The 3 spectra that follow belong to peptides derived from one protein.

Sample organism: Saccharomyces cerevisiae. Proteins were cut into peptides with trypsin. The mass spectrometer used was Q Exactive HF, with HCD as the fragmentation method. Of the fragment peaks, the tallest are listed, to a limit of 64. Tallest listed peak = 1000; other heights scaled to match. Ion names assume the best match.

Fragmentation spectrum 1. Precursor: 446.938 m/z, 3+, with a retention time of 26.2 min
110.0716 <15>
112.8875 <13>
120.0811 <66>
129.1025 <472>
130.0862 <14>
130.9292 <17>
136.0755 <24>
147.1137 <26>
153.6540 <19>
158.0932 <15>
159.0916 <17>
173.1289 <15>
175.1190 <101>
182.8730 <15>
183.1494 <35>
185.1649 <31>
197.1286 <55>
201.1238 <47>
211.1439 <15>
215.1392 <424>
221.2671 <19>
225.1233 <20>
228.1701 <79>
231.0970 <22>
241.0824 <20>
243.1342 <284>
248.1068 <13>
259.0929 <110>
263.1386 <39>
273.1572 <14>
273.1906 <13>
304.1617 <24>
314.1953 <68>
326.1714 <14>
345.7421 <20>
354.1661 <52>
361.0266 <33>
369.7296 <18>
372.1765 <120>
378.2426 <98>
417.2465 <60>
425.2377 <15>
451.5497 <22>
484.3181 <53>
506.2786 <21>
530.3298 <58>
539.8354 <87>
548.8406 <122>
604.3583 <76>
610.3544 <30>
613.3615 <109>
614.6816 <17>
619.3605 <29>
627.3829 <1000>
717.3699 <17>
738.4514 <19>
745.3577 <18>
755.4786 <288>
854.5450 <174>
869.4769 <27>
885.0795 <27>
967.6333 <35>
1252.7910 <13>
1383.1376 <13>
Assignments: 175.1190 y1, 304.1617 y2, 417.2465 y3, 530.3298 y4, 627.3829 y5, 314.1953 y5^2, 755.4786 y6, 378.2426 y6^2, 854.5450 y7, 967.6333 y8, 484.3181 y8^2, 548.8406 y9^2, 613.3615 y10^2, 243.1342 b2, 372.1765 b3, 158.0932 y1-NH3, 610.3544 y5-NH3, 738.4514 y6-NH3, 369.7296 y6-NH3^2, 539.8354 y9-H2O^2, 604.3583 y10-H2O^2, 225.1233 b2-H2O, 354.1661 b3-H2O, 215.1392 a2, 183.1494 int PL-CO, 211.1439 int PL, 228.1701 int VK, 231.0970 int EE-CO, 241.0824 int EE-H2O, 259.0929 int EE
Assignment: LEELVKPLLER
Estimated probability: 0.99
Other contenders: none

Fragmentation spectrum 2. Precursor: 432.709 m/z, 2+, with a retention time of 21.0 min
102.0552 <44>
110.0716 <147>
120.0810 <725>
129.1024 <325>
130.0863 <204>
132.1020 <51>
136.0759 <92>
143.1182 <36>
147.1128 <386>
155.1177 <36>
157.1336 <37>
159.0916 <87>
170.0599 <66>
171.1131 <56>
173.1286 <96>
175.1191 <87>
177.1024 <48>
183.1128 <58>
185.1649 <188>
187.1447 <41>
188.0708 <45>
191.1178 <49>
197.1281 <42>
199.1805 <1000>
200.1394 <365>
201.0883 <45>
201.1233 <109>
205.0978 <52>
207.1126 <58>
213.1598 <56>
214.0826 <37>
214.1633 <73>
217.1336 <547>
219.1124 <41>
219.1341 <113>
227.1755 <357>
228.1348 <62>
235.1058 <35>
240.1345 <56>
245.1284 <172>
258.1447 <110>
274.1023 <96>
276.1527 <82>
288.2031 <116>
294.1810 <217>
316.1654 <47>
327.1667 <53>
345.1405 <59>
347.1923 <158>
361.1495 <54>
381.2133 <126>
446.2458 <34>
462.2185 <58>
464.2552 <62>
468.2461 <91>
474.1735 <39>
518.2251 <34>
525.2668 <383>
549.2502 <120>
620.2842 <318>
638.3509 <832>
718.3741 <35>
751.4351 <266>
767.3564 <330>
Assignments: 147.1128 y1, 276.1527 y2, 347.1923 y3, 462.2185 y4, 549.2502 y5, 620.2842 y6, 767.3564 y7, 245.1284 b2, 316.1654 b3, 518.2251 b5, 129.1024 y1-H2O, 130.0863 y1-NH3, 258.1447 y2-H2O, 217.1336 a2, 274.1023 int ASD, 345.1405 int ASDA, 102.0552 imm E, 120.0810 imm F
Assignment: PFASDAEK
Estimated probability: 0.99
Other contenders: none

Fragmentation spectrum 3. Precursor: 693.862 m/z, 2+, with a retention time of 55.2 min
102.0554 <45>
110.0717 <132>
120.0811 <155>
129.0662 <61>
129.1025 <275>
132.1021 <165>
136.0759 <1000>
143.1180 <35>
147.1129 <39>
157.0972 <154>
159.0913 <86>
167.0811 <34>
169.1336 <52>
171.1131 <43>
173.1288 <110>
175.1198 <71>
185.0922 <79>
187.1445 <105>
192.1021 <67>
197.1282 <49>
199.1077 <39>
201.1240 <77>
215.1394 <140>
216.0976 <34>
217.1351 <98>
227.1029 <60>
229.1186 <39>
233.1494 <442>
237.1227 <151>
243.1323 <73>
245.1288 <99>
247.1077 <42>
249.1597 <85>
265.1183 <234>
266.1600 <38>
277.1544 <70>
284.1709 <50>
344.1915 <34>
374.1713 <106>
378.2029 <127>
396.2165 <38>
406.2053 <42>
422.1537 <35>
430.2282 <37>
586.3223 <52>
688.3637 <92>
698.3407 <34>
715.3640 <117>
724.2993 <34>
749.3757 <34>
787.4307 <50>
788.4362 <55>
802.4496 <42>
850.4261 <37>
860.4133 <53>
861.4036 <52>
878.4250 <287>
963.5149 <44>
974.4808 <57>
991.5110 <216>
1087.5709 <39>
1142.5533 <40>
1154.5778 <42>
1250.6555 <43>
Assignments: 132.1021 y1, 233.1494 y2, 396.2165 y3, 344.1915 b3, 586.3223 b5, 715.3640 b6, 878.4250 b7, 991.5110 b8, 1154.5778 b9, 215.1394 y2-H2O, 378.2029 y3-H2O, 698.3407 b6-NH3, 860.4133 b7-H2O, 861.4036 b7-NH3, 974.4808 b8-NH3, 850.4261 a7, 963.5149 a8, 216.0976 int NT, 237.1227 int YT-CO, 243.1323 int LE, 247.1077 int YT-H2O, 249.1597 int YI-CO, 265.1183 int YT, 277.1544 int YI, 422.1537 int EEY, 102.0554 imm E, 136.0759 imm Y
Assignment: KNTLEEYIYTL
Estimated probability: 0.99
Other contenders: none

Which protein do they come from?
Heat shock protein homolog SSE1 (SSE1, P32589).

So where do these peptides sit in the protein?
LEELVKPLLER (306-316), KNTLEEYIYTL (571-581), PFASDAEK (591-598).

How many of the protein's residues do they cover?
The peptides include 30 of the 693 residues of the protein (4%).